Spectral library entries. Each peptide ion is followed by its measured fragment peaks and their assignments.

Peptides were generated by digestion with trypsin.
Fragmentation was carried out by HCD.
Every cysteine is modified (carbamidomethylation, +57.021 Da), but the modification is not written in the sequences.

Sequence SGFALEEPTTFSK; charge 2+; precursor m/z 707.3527
147.114	31	y1
157.134	17	?
169.098	16	?
175.120	16	?
177.104	9	int. GF-CO
183.114	11	?
185.166	24	?
186.124	20	?
197.094	10	?
200.140	11	?
201.124	21	?
205.097	10	int. GF
210.026	21	?
213.088	10	?
214.119	32	?
217.083	10	?
234.146	20	y2
243.134	14	int. LE
244.094	13	?
245.077	15	?
247.109	16	?
259.092	11	int. EE
282.145	10	?
292.131	85	b3
293.128	9	?
360.194	9	?
363.166	47	b4
381.214	25	y3
423.739	9	?
431.233	9	?
448.191	14	?
547.727	9	?
591.292	10	?
600.298	15	?
605.300	13	b6
680.362	100	y6
724.349	9	?
791.384	21	y7-H2O
801.468	13	?
809.406	36	y7
902.442	10	?
908.437	11	?
920.440	25	y8-H2O
938.446	77	y8
1051.531	55	y9
1085.540	33	?
1094.525	16	?
1122.562	45	y10
1123.581	22	?
1135.064	11	?
1166.549	10	?
1200.633	22	?
1201.584	12	?
Certainty: confident

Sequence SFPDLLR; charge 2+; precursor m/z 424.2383
100.812	3	?
110.071	5	?
120.081	34	imm. F
120.090	3	?
121.693	2	?
129.103	8	?
130.087	6	?
136.076	47	?
144.650	4	?
147.113	11	?
162.092	7	?
175.119	9	y1
185.092	6	int. PD-CO
193.965	3	?
199.181	6	?
201.124	3	?
207.113	100	a2
213.088	9	int. PD
233.165	4	?
235.108	4	b2
257.876	3	?
260.198	7	?
277.119	6	?
283.143	4	?
307.188	44	y5++
326.172	6	int. PDL
345.819	4	?
363.832	11	?
401.287	27	y3
407.269	4	?
468.644	3	?
516.316	31	y4
536.309	7	?
613.369	77	y5
622.311	6	?
683.383	5	?
870.135	3	?
Certainty: fairly confident

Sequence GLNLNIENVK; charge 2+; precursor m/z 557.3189
120.081	100	?
129.103	82	y1-H2O
130.065	10	?
130.087	29	y1-NH3
136.076	55	?
141.067	11	?
143.118	96	a2
147.113	82	y1
159.092	13	?
165.103	8	?
169.061	29	?
171.078	11	?
171.113	41	b2
173.129	11	?
175.121	10	?
185.166	21	?
189.087	8	?
200.139	42	?
201.124	12	?
213.159	8	?
215.140	11	?
221.129	13	?
228.134	30	?
233.166	9	?
240.135	16	?
243.134	11	?
244.166	22	?
249.124	11	?
258.147	27	?
263.135	8	?
276.157	21	?
284.090	16	?
284.127	11	?
285.157	19	b3
288.136	10	?
331.197	11	?
357.181	10	int. NIE
360.227	16	y3
367.126	17	?
370.245	8	?
385.137	32	?
417.187	10	?
450.236	8	?
462.237	20	?
471.260	10	y4-H2O
489.268	24	y4
538.262	11	?
563.283	50	?
564.278	8	?
597.345	8	?
602.351	30	y5
620.374	9	?
659.348	10	?
692.290	18	?
699.358	8	y6-NH3
710.351	26	?
716.396	48	y6
780.381	12	?
829.483	28	y7
839.360	9	?
872.469	9	?
926.485	19	y8-NH3
927.454	9	?
943.524	18	y8
Certainty: confident

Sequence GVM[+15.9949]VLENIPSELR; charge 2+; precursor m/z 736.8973
159.093	8	?
175.119	12	y1
183.149	8	int. IP-CO
185.128	8	?
199.179	7	?
201.124	9	?
203.123	8	?
204.726	7	?
211.144	11	int. IP
224.728	6	?
231.115	11	?
234.421	7	?
243.134	13	int. LE
244.098	7	?
244.166	14	?
245.242	7	?
249.124	10	?
278.111	7	?
279.100	7	?
288.203	18	y2
410.236	8	?
440.185	8	?
540.194	8	?
570.303	8	?
601.331	100	y5
642.311	25	?
714.419	18	y6
755.398	10	?
784.494	16	?
812.415	20	?
828.460	55	y7
839.422	9	?
911.480	17	?
939.482	8	y8-H2O
957.508	49	y8
1042.533	15	?
1070.576	51	y9
1169.655	24	y10
Certainty: confident

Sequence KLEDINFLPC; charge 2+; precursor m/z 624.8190
130.087	8	?
136.076	30	?
141.893	4	?
147.113	16	?
147.127	3	?
156.077	10	?
159.093	5	?
175.119	6	?
179.049	21	y1
183.149	4	?
186.088	8	?
197.130	4	?
199.181	5	?
200.139	5	?
201.123	4	?
213.574	3	?
227.104	7	?
228.135	5	?
233.165	5	?
244.094	4	?
261.159	4	?
261.950	3	?
262.117	3	?
276.102	100	y2
301.113	4	?
310.176	6	?
318.174	6	?
322.188	10	?
326.174	8	?
330.183	5	?
346.178	6	?
360.176	4	?
409.245	6	?
470.266	3	?
486.255	5	b4
490.233	3	int. DINF
599.338	4	b5
605.268	8	?
606.255	11	?
619.272	5	?
635.336	17	?
706.384	4	?
713.390	4	b6
719.335	6	?
736.358	8	?
763.400	10	?
764.416	4	?
832.427	4	?
843.417	5	b7-NH3
850.456	4	?
851.495	5	?
860.452	11	b7
861.445	6	?
973.543	7	b8
Certainty: confident